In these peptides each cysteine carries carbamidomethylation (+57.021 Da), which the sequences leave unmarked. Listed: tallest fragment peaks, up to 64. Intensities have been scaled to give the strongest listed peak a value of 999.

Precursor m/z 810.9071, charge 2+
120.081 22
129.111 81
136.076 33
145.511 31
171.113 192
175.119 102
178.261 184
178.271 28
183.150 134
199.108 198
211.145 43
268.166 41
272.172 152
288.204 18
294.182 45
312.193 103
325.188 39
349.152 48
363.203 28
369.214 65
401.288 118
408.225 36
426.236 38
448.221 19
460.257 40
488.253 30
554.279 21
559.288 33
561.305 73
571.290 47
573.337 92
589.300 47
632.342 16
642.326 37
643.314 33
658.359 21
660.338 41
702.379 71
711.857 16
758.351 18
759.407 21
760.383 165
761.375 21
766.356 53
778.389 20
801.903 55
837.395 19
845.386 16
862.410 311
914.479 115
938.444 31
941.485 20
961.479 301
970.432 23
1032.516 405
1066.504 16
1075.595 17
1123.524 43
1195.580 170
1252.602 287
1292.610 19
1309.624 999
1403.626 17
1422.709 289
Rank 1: TPIGGYAVCEGDLIR
Estimated confidence: 99%
Mass error: +1.2 ppm
Matched intensity: 81%
Bonds covered: 13 of 14
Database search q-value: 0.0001
Protein's organism: Rhizobium etli
Order taken from the database: G11-D12
Fragment assignments: 136.08 = Imm-Y, 171.11 = a_2, 175.12 = y_1, 183.15 = internal PI-CO, 199.11 = b_2, 211.15 = internal PI, 268.17 = internal PIG, 288.20 = y_2, 294.18 = b_3-H2O, 312.19 = b_3, 325.19 = internal PIGG, 349.15 = internal GGYA, 369.21 = b_4, 401.29 = y_3, 408.23 = b_5-H2O, 426.24 = b_5, 488.25 = internal PIGGY, 559.29 = internal PIGGYA, 561.31 = a_6, 571.29 = b_6-H2O, 573.34 = y_5, 589.30 = b_6, 632.34 = a_7, 642.33 = b_7-H2O, 660.34 = b_7, 702.38 = y_6, 711.86 = y_13++, 759.41 = b_8, 760.38 = y_14++, 801.90 = p-H2O++, 845.39 = y_7-NH3, 862.41 = y_7, 961.48 = y_8, 1032.52 = y_9, 1195.58 = y_10, 1252.60 = y_11, 1309.62 = y_12, 1422.71 = y_13

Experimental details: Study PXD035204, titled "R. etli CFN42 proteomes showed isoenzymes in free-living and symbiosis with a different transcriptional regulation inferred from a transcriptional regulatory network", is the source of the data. The sample was taken from Rhizobium etli CFN 42. Proteins were cut into peptides with trypsin. The mass spectrometer used was LTQ, with HCD as the fragmentation method.